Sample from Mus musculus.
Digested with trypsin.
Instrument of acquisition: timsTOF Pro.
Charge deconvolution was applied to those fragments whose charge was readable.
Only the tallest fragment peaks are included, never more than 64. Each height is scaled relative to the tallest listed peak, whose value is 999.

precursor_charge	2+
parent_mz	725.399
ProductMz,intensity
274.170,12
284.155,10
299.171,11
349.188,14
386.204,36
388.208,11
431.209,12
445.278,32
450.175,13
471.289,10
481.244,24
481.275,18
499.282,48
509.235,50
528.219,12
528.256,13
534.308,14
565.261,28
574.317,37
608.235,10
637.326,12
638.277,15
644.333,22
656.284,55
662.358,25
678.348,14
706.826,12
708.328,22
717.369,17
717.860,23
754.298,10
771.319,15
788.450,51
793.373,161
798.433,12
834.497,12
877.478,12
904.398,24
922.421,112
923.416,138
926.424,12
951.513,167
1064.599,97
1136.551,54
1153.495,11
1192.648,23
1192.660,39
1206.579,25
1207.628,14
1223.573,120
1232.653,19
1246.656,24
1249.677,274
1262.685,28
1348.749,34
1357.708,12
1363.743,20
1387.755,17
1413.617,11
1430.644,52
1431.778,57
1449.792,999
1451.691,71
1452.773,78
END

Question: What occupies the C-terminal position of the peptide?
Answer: K (lysine).

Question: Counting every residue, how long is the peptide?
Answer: Residues: 12.

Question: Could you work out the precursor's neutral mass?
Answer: Result 1448.783 Da; calc: (m/z − 1.00728) × 2.

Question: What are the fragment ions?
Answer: y4 at 445.278, y5 at 574.317, y6 at 788.450, y7 at 951.513, y8 at 1064.599, y9 at 1192.660, y10 at 1249.677, y11 at 1348.749, b4 at 386.204, b5 at 499.282, b6 at 662.358, b10 at 1246.656, y10-NH3 at 1232.653, b5-H2O at 481.275, b6-H2O at 644.333, a5 at 471.289, parent at 1449.792, internal GQL at 299.171

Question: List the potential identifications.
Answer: TVGQLYK(hib)EQLGK
Match probability: 90%